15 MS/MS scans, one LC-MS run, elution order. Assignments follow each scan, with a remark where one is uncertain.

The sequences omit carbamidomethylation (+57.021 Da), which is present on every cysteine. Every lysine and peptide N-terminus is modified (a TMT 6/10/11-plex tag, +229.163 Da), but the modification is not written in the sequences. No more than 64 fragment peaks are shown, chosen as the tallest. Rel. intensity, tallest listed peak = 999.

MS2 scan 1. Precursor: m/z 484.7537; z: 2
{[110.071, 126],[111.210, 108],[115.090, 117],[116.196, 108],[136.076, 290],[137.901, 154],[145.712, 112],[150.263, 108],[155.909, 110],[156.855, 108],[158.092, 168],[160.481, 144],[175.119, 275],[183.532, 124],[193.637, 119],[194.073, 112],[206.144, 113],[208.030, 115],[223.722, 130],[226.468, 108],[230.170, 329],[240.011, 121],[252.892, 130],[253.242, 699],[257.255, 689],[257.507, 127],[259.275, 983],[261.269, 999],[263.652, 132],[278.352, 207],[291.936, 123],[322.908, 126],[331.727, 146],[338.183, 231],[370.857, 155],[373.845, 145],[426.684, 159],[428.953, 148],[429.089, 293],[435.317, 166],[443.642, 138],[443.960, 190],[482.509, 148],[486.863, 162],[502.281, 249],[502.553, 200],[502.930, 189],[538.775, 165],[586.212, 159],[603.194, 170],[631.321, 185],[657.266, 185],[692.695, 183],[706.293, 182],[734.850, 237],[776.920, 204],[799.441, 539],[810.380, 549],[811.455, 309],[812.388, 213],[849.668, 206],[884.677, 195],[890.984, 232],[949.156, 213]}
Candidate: TGGGEYR
Reliability: doubtful, 25%
Matched peaks:
mz,ion
136.076,immonium Y
158.092,y1-NH3
175.119,y1
230.170,intact tag
338.183,y2
502.281,b4
631.321,b5

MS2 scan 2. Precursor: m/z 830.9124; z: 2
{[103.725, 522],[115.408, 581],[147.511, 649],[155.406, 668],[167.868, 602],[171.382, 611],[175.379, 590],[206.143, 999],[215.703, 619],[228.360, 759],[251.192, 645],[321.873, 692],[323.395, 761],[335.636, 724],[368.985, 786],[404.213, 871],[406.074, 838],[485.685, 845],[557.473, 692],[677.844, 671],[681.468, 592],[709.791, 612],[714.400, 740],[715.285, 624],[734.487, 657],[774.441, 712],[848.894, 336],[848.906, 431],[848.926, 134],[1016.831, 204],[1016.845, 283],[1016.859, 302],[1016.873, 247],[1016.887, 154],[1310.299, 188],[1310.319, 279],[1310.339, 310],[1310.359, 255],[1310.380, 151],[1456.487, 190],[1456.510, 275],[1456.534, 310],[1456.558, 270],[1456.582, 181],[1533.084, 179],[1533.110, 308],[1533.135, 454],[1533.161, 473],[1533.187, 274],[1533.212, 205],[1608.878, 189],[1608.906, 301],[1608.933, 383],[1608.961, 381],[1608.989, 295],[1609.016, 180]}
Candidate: unidentified

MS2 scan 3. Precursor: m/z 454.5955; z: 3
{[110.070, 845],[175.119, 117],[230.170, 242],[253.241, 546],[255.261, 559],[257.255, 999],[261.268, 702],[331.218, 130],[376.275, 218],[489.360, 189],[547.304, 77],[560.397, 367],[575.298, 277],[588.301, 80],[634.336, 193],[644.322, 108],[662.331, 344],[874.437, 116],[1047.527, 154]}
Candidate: unidentified

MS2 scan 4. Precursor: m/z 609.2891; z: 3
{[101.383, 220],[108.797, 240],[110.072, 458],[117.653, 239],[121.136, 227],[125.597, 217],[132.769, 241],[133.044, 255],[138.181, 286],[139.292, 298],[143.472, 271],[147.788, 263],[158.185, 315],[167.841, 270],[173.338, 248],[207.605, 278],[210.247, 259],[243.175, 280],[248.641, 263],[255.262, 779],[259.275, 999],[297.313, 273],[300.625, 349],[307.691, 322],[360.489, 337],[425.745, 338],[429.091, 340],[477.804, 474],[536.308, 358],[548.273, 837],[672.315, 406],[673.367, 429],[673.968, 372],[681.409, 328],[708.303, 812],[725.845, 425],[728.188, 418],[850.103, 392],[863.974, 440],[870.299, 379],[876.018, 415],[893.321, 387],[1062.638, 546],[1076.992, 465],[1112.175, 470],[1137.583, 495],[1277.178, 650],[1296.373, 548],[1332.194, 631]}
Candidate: CSACPQGYHCK
Reliability: tentative, 55%
Matched peaks:
mz,ion
110.072,immonium H
133.044,immonium C(cam)
536.308,y2
548.273,b3
673.367,y3
708.303,b4

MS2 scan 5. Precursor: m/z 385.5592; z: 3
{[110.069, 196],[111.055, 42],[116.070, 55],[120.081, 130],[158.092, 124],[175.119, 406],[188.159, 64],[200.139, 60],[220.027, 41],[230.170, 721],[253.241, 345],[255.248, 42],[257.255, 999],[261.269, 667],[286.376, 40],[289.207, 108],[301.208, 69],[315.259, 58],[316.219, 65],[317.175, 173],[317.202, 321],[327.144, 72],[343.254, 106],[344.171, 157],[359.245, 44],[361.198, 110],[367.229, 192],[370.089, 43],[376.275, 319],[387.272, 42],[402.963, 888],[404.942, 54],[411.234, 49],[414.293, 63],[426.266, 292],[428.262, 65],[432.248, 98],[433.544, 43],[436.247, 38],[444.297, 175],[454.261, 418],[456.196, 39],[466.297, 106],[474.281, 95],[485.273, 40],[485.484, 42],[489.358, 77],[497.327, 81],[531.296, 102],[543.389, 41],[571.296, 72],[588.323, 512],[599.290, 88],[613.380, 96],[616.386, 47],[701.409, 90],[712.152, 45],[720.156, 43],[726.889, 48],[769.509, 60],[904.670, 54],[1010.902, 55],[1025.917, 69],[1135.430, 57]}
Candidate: SHLLHYR
Reliability: tentative, 50%
Matched peaks:
mz,ion
110.069,immonium H
158.092,y1-NH3
175.119,y1
230.170,intact tag
289.207,a1
317.202,b1
426.266,a2
436.247,b2-H2O
454.261,b2
571.296,y4-NH3
588.323,y4
701.409,y5

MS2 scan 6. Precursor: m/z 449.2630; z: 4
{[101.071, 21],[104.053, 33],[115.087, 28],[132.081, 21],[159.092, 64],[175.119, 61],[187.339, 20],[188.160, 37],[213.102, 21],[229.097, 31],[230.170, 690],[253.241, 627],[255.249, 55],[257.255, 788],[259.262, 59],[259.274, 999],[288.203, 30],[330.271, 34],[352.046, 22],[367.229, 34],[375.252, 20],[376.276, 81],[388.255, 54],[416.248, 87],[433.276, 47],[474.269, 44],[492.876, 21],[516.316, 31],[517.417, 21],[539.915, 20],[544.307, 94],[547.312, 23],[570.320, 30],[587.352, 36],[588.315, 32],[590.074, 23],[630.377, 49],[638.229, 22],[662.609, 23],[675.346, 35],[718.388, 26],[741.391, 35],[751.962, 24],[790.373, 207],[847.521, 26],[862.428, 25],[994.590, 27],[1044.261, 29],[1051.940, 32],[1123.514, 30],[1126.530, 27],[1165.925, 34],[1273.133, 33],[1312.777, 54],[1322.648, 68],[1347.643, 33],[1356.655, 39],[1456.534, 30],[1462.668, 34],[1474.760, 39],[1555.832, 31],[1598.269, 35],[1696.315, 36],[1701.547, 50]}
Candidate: WQMDKDRK
Reliability: leaning, 80%
Matched peaks:
mz,ion
101.071,immonium Q
104.053,immonium M
159.092,immonium W
230.170,intact tag
376.276,y1
388.255,a1
416.248,b1
516.316,a2
544.307,b2
630.377,y3-NH3
675.346,b3
790.373,b4

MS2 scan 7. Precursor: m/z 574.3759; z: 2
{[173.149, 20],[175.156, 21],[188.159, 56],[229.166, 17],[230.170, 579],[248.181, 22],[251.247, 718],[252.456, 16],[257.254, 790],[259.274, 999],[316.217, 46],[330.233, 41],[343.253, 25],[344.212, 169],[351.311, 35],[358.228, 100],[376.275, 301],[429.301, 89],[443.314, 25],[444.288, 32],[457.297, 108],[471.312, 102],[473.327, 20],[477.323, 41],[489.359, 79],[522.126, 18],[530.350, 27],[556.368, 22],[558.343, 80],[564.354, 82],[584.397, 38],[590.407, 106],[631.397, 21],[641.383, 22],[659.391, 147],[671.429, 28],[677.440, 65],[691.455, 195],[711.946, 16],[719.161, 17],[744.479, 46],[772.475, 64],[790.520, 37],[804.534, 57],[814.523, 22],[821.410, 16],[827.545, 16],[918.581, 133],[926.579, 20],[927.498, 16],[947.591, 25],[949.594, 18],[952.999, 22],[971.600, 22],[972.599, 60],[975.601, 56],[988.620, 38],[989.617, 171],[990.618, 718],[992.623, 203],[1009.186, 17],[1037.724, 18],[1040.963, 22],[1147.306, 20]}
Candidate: AGLLSTK
Reliability: tentative, 55%
Matched peaks:
mz,ion
230.170,intact tag
330.233,a2
358.228,b2
376.275,y1
443.314,a3
471.312,b3
477.323,y2
564.354,y3
584.397,b4
671.429,b5
677.440,y4
744.479,a6
772.475,b6
790.520,y5

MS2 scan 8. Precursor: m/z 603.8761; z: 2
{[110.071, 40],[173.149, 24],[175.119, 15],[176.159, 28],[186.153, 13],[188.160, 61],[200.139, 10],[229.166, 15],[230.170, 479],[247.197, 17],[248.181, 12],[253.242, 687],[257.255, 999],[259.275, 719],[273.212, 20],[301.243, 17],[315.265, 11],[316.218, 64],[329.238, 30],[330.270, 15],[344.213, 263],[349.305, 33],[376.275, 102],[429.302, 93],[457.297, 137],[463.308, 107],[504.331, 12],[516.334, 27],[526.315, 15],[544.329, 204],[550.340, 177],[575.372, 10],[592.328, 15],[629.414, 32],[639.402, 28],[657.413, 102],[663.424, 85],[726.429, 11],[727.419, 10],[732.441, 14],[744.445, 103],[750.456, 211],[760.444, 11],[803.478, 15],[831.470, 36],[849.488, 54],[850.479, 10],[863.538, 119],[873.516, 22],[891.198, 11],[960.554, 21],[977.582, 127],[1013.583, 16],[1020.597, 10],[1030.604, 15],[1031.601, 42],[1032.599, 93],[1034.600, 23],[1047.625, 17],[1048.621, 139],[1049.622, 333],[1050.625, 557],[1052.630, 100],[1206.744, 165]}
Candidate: NLSLSSK
Reliability: fairly confident, 90%
Matched peaks:
mz,ion
230.170,intact tag
316.218,a1
344.213,b1
376.275,y1
429.302,a2
457.297,b2
463.308,y2
516.334,a3
526.315,b3-H2O
544.329,b3
550.340,y3
629.414,a4
639.402,b4-H2O
657.413,b4
663.424,y4
726.429,b5-H2O
727.419,b5-NH3
732.441,y5-H2O
744.445,b5
750.456,y5
803.478,a6
831.470,b6
863.538,y6
1206.744,parent

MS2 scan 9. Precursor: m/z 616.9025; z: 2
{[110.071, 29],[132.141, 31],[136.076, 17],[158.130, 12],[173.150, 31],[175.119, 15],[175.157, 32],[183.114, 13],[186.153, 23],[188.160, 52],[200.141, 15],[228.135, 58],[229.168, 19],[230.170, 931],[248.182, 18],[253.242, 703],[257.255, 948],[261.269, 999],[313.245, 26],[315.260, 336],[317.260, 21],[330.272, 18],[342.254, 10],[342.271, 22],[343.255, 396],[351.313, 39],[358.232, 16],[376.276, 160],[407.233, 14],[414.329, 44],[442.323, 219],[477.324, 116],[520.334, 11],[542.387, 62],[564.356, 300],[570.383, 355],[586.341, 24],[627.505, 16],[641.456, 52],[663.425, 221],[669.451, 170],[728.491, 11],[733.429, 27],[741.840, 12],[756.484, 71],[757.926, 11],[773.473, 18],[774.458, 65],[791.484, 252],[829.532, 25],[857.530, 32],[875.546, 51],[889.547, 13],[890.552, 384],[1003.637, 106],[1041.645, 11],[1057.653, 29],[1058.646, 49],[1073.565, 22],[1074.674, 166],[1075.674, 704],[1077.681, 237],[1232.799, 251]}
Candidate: IVQVSTK
Reliability: fairly confident, 95%
Matched peaks:
mz,ion
230.170,intact tag
315.260,a1
343.255,b1
376.276,y1
414.329,a2
442.323,b2
477.324,y2
542.387,a3
564.356,y3
570.383,b3
641.456,a4
663.425,y4
669.451,b4
728.491,a5
756.484,b5
773.473,y5-H2O
774.458,y5-NH3
791.484,y5
829.532,a6
857.530,b6
890.552,y6
1232.799,parent

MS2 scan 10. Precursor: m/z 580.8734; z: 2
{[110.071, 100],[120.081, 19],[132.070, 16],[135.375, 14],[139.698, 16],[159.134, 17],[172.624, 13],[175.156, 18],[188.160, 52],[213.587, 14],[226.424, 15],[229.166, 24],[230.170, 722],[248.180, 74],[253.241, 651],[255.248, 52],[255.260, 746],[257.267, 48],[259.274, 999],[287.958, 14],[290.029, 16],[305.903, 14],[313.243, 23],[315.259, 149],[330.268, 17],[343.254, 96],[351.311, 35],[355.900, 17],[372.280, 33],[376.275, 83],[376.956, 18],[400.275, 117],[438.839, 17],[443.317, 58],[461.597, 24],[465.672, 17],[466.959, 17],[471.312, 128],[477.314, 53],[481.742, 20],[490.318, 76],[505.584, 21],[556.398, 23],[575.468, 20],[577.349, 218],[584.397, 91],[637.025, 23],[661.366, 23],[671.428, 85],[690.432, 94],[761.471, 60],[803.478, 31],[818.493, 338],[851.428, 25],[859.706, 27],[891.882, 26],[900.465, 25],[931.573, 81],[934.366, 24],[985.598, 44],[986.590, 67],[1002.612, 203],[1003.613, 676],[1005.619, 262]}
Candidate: IGALSNK
Reliability: fairly confident, 90%
Matched peaks:
mz,ion
230.170,intact tag
315.259,a1
343.254,b1
372.280,a2
376.275,y1
400.275,b2
443.317,a3
471.312,b3
490.318,y2
556.398,a4
577.349,y3
584.397,b4
671.428,b5
690.432,y4
761.471,y5
818.493,y6

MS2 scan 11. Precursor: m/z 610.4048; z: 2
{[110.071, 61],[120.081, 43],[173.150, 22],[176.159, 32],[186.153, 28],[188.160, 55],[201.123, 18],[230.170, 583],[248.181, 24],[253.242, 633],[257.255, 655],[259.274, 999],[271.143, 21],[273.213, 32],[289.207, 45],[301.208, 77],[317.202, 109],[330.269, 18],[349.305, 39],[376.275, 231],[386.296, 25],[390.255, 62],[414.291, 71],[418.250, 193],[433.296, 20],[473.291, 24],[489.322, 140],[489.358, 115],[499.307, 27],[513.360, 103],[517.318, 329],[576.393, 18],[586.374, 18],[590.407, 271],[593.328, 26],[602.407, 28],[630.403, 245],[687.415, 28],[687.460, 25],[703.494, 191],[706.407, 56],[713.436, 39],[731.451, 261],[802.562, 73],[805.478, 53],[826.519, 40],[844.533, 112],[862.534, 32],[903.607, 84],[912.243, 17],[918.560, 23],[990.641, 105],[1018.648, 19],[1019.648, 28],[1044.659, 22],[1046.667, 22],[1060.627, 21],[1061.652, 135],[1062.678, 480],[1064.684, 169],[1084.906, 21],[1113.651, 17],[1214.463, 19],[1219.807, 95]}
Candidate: STVITIK
Reliability: fairly confident, 90%
Matched peaks:
mz,ion
230.170,intact tag
289.207,a1
317.202,b1
376.275,y1
390.255,a2
418.250,b2
489.322,a3
489.358,y2
499.307,b3-H2O
517.318,b3
590.407,y3
602.407,a4
630.403,b4
703.494,y4
713.436,b5-H2O
731.451,b5
802.562,y5
826.519,b6-H2O
844.533,b6
903.607,y6
1219.807,parent
Further peaks fit a co-eluting peptide: AIVICGK (2+, m/z 609.89): b2 414.291, y2 433.296, b3 513.360, y3 593.328, y4 706.407, y5 805.478, y6 918.560

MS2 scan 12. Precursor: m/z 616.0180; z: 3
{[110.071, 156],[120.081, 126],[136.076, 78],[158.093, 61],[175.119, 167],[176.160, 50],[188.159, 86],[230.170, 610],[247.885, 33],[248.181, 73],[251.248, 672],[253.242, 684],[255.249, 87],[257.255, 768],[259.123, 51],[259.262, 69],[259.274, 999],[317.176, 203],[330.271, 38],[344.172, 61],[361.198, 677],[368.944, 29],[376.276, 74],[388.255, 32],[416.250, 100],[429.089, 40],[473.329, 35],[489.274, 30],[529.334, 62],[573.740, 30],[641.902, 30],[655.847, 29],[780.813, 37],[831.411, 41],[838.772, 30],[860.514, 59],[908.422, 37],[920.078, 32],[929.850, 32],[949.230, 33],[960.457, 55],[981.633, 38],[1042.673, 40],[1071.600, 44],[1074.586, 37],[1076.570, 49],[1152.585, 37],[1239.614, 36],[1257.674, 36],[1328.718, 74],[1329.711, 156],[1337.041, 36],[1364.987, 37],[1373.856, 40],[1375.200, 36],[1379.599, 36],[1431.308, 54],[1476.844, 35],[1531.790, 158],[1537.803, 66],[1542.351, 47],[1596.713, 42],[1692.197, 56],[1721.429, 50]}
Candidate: WIKENIQDWR
Reliability: fairly confident, 90%
Matched peaks:
mz,ion
158.093,y1-NH3
175.119,y1
230.170,intact tag
344.172,y2-NH3
361.198,y2
388.255,a1
416.250,b1
529.334,b2
831.411,y6
960.457,y7

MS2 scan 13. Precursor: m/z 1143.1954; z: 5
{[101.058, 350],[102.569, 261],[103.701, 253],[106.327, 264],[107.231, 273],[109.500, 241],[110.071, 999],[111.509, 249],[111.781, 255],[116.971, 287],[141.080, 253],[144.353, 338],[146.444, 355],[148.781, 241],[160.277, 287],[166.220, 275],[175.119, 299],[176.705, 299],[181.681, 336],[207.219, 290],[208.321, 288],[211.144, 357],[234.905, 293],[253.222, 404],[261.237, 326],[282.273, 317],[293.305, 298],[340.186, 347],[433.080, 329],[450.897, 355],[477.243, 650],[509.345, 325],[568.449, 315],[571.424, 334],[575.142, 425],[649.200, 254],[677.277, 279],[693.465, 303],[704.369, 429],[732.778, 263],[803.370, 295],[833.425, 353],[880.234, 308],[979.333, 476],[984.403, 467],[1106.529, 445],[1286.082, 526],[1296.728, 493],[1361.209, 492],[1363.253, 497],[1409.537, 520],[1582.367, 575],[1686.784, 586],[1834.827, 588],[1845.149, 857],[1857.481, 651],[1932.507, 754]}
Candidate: no confident match

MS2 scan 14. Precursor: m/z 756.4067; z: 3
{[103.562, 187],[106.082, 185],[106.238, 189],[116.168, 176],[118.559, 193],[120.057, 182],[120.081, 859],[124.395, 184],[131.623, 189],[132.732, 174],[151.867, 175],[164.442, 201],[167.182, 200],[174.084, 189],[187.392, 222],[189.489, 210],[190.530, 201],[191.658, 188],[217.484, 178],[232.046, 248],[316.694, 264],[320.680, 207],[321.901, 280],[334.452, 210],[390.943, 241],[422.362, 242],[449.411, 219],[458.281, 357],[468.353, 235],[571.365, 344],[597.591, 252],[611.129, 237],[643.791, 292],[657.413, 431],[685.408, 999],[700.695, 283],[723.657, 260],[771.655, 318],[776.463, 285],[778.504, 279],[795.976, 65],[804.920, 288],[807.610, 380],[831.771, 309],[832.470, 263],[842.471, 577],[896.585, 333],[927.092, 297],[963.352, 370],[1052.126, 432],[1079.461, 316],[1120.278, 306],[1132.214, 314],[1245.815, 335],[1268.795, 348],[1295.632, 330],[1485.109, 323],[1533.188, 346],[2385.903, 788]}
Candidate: not identified

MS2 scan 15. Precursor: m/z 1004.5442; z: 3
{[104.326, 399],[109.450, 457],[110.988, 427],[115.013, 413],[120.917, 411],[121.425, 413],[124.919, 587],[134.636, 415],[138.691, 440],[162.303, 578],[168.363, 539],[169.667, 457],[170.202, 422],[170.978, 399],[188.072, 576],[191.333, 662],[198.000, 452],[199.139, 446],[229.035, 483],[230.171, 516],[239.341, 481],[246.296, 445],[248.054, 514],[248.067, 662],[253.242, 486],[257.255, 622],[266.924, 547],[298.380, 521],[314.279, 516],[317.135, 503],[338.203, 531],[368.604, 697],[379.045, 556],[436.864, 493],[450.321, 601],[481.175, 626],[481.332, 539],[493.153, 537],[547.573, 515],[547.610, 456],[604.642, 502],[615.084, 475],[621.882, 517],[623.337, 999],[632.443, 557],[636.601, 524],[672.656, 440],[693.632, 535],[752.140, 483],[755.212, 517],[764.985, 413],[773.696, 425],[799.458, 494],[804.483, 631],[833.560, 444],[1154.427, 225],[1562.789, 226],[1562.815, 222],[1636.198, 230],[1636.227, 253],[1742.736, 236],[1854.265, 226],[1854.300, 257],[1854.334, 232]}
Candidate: no peptide assigned

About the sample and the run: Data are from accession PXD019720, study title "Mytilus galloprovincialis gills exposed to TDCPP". The sample derives from Mytilus galloprovincialis. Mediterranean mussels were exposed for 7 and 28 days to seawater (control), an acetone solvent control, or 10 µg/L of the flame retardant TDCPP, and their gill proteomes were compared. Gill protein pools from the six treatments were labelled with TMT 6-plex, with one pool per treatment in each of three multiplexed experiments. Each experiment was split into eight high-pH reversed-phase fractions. Recorded for this sample: run type: fraction series; material: gills; mixed conditions: control, solvent control (acetone) and TDCPP 10 µg/L at 7 and 28 days; extract: high pH reversed-phase peptide fraction; fraction: fraction 7. Digestion: trypsin. MS used: LTQ Orbitrap Elite.